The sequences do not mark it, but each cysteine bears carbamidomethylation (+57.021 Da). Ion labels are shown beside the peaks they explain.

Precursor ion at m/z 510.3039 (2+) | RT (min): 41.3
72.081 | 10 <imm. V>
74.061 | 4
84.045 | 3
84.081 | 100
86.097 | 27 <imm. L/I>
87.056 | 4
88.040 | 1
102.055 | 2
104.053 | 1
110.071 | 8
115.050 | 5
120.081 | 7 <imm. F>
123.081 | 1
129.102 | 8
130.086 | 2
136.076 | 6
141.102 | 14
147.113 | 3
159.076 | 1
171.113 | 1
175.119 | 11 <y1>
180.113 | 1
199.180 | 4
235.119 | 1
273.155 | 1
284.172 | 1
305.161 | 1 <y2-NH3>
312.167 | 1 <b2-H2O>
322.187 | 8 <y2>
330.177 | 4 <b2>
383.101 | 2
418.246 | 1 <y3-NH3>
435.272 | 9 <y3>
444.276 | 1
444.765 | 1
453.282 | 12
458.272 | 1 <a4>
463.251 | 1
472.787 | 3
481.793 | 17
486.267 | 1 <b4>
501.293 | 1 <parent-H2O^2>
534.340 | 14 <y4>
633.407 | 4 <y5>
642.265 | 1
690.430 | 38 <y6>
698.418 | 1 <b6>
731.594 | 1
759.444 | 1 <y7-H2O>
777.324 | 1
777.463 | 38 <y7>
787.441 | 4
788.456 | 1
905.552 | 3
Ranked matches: {"K[GG]SGVVLFR": "confident"}
Mods: a diglycine remnant of ubiquitin on K1
Chemical formula: C46H78N14O12
Calculated monoisotopic mass: 1018.5924 Da
Precursor mass error: +0.9 ppm
Intensity explained: 45%
Bonds covered: 7 of 7
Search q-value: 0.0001
Source protein: Tyrosine-protein kinase Fes/Fps (Fes, P16879)
Residues: 540-547
Taxon: Mus musculus
Residues whose order the peaks leave open: none

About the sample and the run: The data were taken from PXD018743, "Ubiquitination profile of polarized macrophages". Taxon: Mus musculus. Urea lysis, DTT reduction, iodoacetamide alkylation, trypsin digestion, C18 desalting, K-ε-GG antibody enrichment (PTMScan); nanoLC on 30 cm C18 column, Q Exactive Plus data-dependent top 10, positive mode. Recorded for this sample: material: macrophages; treatment: vehicle (PBS); extract: K-ε-GG ubiquitin remnant peptide enrichment. The proteins were cleaved with trypsin. The technique used to fragment the peptides was HCD.